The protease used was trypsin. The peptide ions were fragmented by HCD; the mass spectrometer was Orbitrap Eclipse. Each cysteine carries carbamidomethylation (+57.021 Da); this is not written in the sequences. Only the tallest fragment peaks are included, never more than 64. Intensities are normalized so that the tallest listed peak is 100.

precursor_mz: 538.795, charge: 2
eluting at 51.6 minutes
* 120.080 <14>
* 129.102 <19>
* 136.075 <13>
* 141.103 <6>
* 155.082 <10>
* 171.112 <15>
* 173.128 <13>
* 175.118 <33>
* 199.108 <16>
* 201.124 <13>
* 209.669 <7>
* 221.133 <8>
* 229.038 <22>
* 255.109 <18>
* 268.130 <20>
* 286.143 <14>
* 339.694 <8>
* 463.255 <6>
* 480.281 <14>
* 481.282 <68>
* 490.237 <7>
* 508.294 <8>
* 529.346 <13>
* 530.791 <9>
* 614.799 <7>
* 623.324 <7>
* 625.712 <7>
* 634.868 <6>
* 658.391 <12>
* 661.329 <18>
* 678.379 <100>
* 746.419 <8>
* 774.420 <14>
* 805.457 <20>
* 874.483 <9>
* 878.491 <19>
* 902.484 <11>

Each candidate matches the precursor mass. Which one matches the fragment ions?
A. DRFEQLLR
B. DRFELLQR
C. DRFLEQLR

The peptide is DRFELLQR (B).

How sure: 99%
Matched peaks: 120.080 is imm(F), 175.118 is y1, 255.109 is b2-NH3, 481.282 is y7++, 529.346 is y4, 658.391 is y5, 661.329 is b5, 746.419 is a6, 774.420 is b6, 805.457 is y6, 874.483 is a7, 902.484 is b7